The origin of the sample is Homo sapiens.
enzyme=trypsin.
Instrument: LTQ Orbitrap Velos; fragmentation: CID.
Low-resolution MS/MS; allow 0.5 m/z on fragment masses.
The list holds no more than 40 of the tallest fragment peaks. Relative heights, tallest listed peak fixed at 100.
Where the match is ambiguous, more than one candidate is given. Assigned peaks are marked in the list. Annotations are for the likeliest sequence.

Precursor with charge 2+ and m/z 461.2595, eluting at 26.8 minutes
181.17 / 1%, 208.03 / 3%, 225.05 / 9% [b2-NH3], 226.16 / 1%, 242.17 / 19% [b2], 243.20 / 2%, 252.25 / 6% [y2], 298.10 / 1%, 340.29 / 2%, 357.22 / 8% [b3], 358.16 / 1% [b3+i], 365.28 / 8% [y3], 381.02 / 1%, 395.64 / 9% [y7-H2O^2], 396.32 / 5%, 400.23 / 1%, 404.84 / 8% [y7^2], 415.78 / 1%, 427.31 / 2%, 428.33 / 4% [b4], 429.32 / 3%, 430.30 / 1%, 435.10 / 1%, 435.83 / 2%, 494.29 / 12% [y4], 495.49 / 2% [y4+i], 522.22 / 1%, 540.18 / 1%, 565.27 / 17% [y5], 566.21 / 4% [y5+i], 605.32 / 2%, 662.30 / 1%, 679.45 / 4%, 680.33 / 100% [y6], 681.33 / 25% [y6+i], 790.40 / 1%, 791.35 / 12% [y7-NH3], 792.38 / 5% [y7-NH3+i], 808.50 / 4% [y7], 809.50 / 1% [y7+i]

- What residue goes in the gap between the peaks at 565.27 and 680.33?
  Observed difference: 115.06. Matching residue: aspartate (D). Residue mass: 115.03.

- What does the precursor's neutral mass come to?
  920.504 Da = 2 × (m/z − 1.00728).

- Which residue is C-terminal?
  It is arginine (R).

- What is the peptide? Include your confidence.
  {"LQDAEIAR(+6.02)": "99%"}